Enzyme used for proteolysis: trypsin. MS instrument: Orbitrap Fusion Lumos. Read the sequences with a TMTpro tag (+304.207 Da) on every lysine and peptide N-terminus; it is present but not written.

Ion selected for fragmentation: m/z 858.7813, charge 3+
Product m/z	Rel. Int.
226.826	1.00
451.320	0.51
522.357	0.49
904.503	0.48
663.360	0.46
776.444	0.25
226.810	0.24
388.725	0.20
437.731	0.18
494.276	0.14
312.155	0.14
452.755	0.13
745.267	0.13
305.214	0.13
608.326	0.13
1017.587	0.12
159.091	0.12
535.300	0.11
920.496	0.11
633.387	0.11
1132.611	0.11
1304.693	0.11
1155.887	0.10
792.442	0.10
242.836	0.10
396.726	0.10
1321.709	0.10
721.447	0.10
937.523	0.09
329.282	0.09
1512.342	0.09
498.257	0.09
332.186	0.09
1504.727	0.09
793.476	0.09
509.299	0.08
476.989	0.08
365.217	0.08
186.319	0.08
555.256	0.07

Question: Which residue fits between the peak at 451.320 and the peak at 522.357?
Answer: They sit 71.037 apart, and that matches alanine (A) (residue mass 71.037).

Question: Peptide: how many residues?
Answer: A total of 17 residues.

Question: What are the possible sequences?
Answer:
#1 TEQLQLDTAM[Oxidation]WDTAQAK (0.99)

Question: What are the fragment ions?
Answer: imm. W at 159.091, whole tag at 305.214, y(1) at 451.320, y(2) at 522.357, b(2) at 535.300, y(3)-NH3 at 633.387, b(3) at 663.360, y(4) at 721.447, b(4) at 776.444, b(5) at 904.503, y(6)-NH3 at 920.496, y(6) at 937.523, b(6) at 1017.587, b(7) at 1132.611, b(9) at 1304.693

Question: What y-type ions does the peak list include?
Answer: y1, y2, y4 and y6.